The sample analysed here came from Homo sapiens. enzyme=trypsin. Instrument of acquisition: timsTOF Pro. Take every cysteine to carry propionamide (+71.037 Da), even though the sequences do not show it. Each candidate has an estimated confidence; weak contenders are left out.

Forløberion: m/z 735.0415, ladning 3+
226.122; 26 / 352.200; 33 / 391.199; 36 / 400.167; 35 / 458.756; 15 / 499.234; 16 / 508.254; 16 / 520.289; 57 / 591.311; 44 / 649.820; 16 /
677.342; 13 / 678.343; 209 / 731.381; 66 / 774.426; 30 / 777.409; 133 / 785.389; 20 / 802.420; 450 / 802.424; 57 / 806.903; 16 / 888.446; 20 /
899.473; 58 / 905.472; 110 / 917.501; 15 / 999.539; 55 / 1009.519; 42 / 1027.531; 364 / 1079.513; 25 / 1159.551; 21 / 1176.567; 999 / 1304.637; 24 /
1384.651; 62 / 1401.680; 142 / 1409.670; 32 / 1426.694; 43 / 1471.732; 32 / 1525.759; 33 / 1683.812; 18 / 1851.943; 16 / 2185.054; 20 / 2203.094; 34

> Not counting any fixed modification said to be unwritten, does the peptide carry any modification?
Modifications to report: none.

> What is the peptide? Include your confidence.
TLHPAPNAPQPCQVSSLSER (confident, 99%)

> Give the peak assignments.
1176.567  y10
802.420  b8
1027.531  b10
678.343  y6
1401.680  y12
777.409  y7
905.472  y8
731.381  b7
1384.651  y12-NH3
899.473  b9
520.289  b5
999.539  a10
591.311  y5
1426.694  b13
1009.519  b10-H2O
391.199  y3
400.167  QPC internal
2203.094  precursor
352.200  b3
1525.759  b14
1409.670  b13-NH3
774.426  a8
1079.513  y9
1304.637  y11
1159.551  y10-NH3
785.389  b8-NH3
888.446  y8-NH3
1683.812  y15
806.903  b15++
499.234  PCQV internal
649.820  b12++
508.254  PNAPQ internal

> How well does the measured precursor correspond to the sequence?
Expected m/z 735.0357; deviation +7.9 ppm.